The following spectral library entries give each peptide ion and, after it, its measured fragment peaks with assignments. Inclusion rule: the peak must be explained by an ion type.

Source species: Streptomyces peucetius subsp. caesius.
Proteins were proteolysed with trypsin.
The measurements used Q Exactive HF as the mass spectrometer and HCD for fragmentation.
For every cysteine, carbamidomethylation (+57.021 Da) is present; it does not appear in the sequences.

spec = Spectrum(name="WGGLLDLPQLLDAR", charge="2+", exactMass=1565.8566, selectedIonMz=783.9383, moz=np.array([159.092, 175.119, 226.119, 228.134, 244.109, 246.156, 301.130, 339.204, 341.219, 361.184, 386.219, 414.214, 567.312, 642.324, 715.407, 812.464, 925.548, 1040.574, 1153.660, 1323.765, 1380.790]), int=np.array([36, 15, 7, 14, 12, 60, 47, 5, 7, 9, 18, 10, 5, 6, 5, 100, 41, 46, 31, 6, 9]), ann=["imm. W", "y1", "int PQ", "int GGL", "b2", "y2", "b3", "int LPQ", "int GGLL", "y3", "a4", "b4", "int PQLLD", "b6", "y6", "y7", "y8", "y9", "y10", "y12", "y13"])
ID confidence: secure, 99%

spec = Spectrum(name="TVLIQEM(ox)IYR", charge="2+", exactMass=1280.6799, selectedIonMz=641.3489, moz=np.array([101.071, 136.077, 173.129, 175.119, 199.180, 201.124, 227.175, 314.208, 338.183, 534.304, 663.343, 727.346, 791.405, 855.403, 904.492, 968.490, 1017.576, 1081.576]), int=np.array([14, 7, 100, 30, 23, 76, 6, 24, 8, 6, 10, 12, 33, 30, 25, 16, 31, 13]), ann=["imm. Q", "imm. Y", "a2", "y1", "int LI-CO", "b2", "int LI", "b3", "y2", "y4-CH4SO", "y5-CH4SO", "y5", "y6-CH4SO", "y6", "y7-CH4SO", "y7", "y8-CH4SO", "y8"])
ID confidence: secure, 99%

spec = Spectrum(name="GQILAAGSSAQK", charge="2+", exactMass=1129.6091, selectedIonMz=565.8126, moz=np.array([84.045, 84.081, 86.097, 101.071, 129.066, 129.103, 130.086, 147.113, 158.093, 169.061, 186.088, 199.180, 227.176, 257.160, 258.145, 275.171, 299.172, 346.208, 433.240, 577.295, 648.330, 719.369, 832.452, 945.528]), int=np.array([6, 9, 23, 9, 10, 14, 5, 5, 8, 30, 100, 7, 5, 5, 7, 7, 27, 5, 6, 19, 27, 39, 22, 7]), ann=["imm. Q-NH3", "imm. K-NH3", "imm. L/I", "imm. Q", "int AG", "y1-H2O", "y1-NH3", "y1", "a2", "b2-NH3", "b2", "int IL-CO", "int IL", "y2-H2O", "y2-NH3", "y2", "b3", "y3", "y4", "y6", "y7", "y8", "y9", "y10"])
ID confidence: secure, 99%

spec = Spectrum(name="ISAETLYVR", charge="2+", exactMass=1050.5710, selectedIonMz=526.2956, moz=np.array([74.061, 84.045, 86.097, 102.055, 136.076, 173.128, 175.119, 183.113, 201.123, 254.150, 437.250, 550.334, 651.383, 780.425, 851.460, 938.494]), int=np.array([4, 4, 100, 4, 4, 17, 14, 11, 12, 4, 6, 4, 16, 8, 19, 20]), ann=["imm. T", "imm. E-H2O", "imm. L/I", "imm. E", "imm. Y", "a2", "y1", "b2-H2O", "b2", "b3-H2O", "y3", "y4", "y5", "y6", "y7", "y8"])
ID confidence: secure, 99%

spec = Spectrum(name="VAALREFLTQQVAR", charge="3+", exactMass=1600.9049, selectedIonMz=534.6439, moz=np.array([120.081, 143.118, 158.092, 171.113, 175.119, 229.128, 230.113, 246.156, 345.224, 473.286, 601.343, 640.375, 680.885, 702.392, 707.897, 716.407, 742.923, 743.416, 751.925, 759.447, 787.445, 801.460, 815.470, 872.534, 900.527]), int=np.array([12, 51, 7, 33, 39, 7, 7, 18, 18, 30, 30, 10, 10, 30, 11, 100, 11, 16, 73, 10, 22, 7, 9, 9, 14]), ann=["imm. F", "a2", "y1-NH3", "b2", "y1", "y2-NH3", "int TQ", "y2", "y3", "y4", "y5", "b6", "y11++", "y6", "y12-NH3++", "y12++", "y13-H2O++", "y13-NH3++", "y13++", "a7", "b7", "precursor++", "y7", "a8", "b8"])
ID confidence: secure, 99%